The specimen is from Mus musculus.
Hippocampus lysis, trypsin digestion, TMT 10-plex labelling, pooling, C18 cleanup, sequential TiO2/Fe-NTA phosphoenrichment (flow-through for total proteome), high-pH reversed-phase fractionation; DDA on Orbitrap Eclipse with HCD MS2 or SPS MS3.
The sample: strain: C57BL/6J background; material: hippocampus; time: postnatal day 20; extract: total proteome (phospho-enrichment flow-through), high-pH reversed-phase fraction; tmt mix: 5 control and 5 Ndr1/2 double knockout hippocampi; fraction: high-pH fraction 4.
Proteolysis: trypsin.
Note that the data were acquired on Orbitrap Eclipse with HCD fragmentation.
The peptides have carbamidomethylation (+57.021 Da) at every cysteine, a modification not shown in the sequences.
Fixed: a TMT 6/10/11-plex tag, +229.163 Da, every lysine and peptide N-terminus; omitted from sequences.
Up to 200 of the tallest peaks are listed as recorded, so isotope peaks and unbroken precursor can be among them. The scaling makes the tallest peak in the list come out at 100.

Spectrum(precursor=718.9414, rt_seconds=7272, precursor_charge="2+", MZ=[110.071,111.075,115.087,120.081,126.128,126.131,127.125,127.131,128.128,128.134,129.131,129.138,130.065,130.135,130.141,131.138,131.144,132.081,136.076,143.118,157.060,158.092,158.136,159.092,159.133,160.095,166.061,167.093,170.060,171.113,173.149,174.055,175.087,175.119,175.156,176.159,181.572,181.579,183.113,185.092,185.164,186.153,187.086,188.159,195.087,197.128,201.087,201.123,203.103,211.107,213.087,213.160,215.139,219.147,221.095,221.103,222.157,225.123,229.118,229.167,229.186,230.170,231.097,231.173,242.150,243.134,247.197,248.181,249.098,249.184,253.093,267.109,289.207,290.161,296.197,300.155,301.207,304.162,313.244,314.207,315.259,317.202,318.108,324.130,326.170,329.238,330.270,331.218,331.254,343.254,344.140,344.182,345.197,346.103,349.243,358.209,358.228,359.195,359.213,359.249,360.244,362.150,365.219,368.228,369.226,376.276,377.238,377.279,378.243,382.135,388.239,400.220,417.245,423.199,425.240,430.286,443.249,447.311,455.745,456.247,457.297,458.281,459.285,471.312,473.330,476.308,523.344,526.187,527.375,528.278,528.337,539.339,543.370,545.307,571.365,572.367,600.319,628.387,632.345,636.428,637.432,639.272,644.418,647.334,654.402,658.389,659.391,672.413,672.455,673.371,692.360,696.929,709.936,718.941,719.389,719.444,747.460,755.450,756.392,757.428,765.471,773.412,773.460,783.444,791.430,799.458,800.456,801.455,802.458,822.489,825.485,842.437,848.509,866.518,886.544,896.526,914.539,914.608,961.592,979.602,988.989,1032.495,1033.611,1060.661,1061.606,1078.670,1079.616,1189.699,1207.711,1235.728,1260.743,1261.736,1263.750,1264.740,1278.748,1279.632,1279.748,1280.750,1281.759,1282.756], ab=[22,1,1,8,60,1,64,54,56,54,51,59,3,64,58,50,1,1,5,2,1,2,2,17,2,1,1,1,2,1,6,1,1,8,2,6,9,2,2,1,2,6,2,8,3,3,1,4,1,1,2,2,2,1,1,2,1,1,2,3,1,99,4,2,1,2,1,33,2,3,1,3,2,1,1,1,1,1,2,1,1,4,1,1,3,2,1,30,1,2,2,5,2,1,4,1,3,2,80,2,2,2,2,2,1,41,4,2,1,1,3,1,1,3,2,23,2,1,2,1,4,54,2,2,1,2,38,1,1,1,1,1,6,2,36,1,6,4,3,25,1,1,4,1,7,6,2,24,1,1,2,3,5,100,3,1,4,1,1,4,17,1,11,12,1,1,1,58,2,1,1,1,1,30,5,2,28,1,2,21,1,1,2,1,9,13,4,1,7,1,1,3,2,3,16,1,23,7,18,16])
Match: EVLTEIFK - 0.99
Molecular formula: C62[13C]8H115N11[15N]2O18
Calculated monoisotopic mass: 1435.8692 Da
Error: -0.7 ppm
Explained intensity: 77%
Cleavages seen: 7 of 7
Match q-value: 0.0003
Protein: HECT domain E3 ubiquitin protein ligase 4 (Hectd4, E9Q2E4)
Peak annotations: 120.081 imm(F), 126.128 tag reporter, 126.131 tag reporter, 127.125 tag reporter, 127.131 tag reporter, 128.128 tag reporter, 128.134 tag reporter, 129.131 tag reporter, 129.138 tag reporter, 130.135 tag reporter, 130.141 tag reporter, 131.138 tag reporter, 131.144 tag reporter, 185.164 internal VL-CO, 197.128 internal LT-H2O, 203.103 internal TE-CO, 213.087 internal TE-H2O, 213.160 internal VL, 215.139 internal LT, 225.123 internal EI-H2O, 230.170 tag ion, 231.097 internal TE, 231.173 tag ion isotope, 243.134 internal EI, 296.197 internal VLT-H2O, 314.207 internal VLT, 326.170 internal LTE-H2O, 331.218 a1, 344.182 internal LTE, 359.213 b1, 359.249 y1-NH3, 376.276 y1, 377.279 y1 isotope, 430.286 a2, 443.249 internal VLTE, 458.281 b2, 459.285 b2 isotope, 523.344 y2, 543.370 a3, 571.365 b3, 572.367 b3 isotope, 636.428 y3, 637.432 y3 isotope, 644.418 a4, 654.402 b4-H2O, 672.413 b4, 709.936 p-H2O 2+, 718.941 p 2+, 719.444 p 2+ isotope, 747.460 y4-H2O, 765.471 y4, 773.460 a5, 783.444 b5-H2O, 801.455 b5, 802.458 b5 isotope, 848.509 y5-H2O, 866.518 y5, 886.544 a6, 896.526 b6-H2O, 914.539 b6, 961.592 y6-H2O, 979.602 y6, 1033.611 a7, 1060.661 y7-H2O, 1061.606 b7, 1078.670 y7